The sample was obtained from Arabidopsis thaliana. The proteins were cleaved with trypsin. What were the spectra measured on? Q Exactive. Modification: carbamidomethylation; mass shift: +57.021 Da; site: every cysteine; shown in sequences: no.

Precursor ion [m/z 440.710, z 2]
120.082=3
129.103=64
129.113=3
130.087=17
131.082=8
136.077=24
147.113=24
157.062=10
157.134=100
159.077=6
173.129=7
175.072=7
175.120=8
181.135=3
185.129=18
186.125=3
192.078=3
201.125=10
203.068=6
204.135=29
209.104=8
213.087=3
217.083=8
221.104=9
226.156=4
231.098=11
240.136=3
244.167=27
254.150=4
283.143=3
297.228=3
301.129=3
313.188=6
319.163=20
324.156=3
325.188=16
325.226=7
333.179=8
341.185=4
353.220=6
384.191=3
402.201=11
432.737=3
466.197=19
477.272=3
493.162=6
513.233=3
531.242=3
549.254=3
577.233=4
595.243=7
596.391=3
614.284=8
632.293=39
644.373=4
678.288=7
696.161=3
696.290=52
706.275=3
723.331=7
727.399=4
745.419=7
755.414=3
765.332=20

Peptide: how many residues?
It has 8 residues.

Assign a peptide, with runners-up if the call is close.
AITEM[Oxidation]N[Deamidated]GK (confidence 99%)

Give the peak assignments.
* 147.113 = y1 +K
* 204.135 = y2 +G
* 319.163 = y3 +N[Deamidated]
* 466.197 = y4 +M[Oxidation]
* 595.243 = y5 +E
* 696.290 = y6 +T
* 185.129 = b2 +AI
* 129.103 = y1-H2O
* 130.087 = y1-NH3
* 186.125 = y2-H2O
* 402.201 = y4-CH4SO
* 531.242 = y5-CH4SO
* 577.233 = y5-H2O
* 632.293 = y6-CH4SO
* 678.288 = y6-H2O
* 157.134 = a2
* 213.087 = internal TE-H2O
* 231.098 = internal TE
* 493.162 = internal TEM[Oxidation]N[Deamidated]

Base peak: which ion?
m/z 157.134 is assigned as a2, that is, the first 2 residues (AI), charge 1+, minus CO.

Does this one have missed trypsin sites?
No missed sites.